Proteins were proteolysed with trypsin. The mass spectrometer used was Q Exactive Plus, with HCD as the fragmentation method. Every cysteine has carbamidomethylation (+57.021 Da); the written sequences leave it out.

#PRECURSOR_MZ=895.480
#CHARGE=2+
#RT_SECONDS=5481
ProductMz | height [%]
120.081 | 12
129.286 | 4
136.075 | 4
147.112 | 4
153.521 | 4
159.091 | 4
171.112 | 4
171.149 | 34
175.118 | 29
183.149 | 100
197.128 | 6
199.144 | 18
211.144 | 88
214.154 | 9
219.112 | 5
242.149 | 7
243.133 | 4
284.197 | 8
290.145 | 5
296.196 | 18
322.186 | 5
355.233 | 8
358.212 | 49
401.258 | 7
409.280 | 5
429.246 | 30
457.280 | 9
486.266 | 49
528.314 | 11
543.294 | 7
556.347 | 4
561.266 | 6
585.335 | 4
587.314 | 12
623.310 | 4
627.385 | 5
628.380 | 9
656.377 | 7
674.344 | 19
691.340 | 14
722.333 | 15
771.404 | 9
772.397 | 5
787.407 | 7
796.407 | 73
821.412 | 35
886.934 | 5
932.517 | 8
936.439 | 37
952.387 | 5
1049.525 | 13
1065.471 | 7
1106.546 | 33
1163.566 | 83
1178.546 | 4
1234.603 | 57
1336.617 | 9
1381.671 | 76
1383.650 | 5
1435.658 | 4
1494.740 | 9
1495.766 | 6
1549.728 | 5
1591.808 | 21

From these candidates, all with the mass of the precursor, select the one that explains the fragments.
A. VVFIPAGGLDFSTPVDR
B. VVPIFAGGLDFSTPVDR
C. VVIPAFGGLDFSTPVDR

Pick B, VVPIFAGGLDFSTPVDR.

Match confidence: very high
Labelled peaks: y1 at 175.118; y2 at 290.145; y4 at 486.266; y5 at 587.314; y6 at 674.344; y7 at 821.412; y8 at 936.439; y9 at 1049.525; y10 at 1106.546; y11 at 1163.566; y12 at 1234.603; y13 at 1381.671; y13++ at 691.340; y15 at 1591.808; y15++ at 796.407; b2 at 199.144; b3 at 296.196; b4 at 409.280; b5 at 556.347; b6 at 627.385; y15-H2O++ at 787.407; a2 at 171.149; int GL at 171.112; int PI-CO at 183.149; int VP at 197.128; int PI at 211.144; int FA at 219.112; int PIF at 358.212; int PIFA at 429.246; int VPIF at 457.280; int PIFAGG at 543.294; imm F at 120.081